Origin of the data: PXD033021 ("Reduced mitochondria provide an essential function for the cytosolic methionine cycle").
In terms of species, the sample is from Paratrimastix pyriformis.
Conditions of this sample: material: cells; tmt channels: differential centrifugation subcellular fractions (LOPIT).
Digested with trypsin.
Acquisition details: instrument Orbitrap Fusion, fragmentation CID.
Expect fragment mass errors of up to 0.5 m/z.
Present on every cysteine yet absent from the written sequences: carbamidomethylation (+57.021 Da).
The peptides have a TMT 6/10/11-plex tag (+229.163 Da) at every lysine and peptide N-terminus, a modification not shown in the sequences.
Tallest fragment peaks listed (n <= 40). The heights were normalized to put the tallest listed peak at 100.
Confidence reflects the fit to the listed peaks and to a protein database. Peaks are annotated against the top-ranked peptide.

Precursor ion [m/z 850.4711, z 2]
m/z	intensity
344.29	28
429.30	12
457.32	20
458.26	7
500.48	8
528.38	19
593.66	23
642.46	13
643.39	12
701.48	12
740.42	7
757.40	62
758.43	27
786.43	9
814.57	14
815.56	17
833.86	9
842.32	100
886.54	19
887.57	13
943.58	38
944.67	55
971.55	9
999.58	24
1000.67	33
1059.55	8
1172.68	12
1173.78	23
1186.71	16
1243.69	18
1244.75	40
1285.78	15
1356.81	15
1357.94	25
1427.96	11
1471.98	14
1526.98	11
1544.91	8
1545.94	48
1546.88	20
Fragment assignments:
ion	m/z
precursor-NH3²⁺	842.32
b5	757.40
y8	943.58
b1	344.29
b5 13C	758.43
b7	999.58
b2	457.32
b3	528.38
b6	886.54
y11	1243.69
y12	1356.81
y7	814.57
b4	642.46
b6 13C	887.57
y10	1172.68
a2	429.30
y6	701.48
a7	971.55
a3	500.48
b2 13C	458.26
b5-NH3	740.42
Peptide: NLANDELWVAAVR
Conf.: near certain
Other possibilities: none close
Theoretical neutral mass: 1698.9256 Da | Explained intensity: 55% | Backbone bonds with an ion: 7 of 12 | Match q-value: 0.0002 | Protein match: Pre-mRNA-processing factor 6 (PAPYR_10087, A0ABQ8U9I2) | Taxon: Paratrimastix pyriformis | Observed mass: 1698.928 Da | Order not shown by the fragments: W8-R13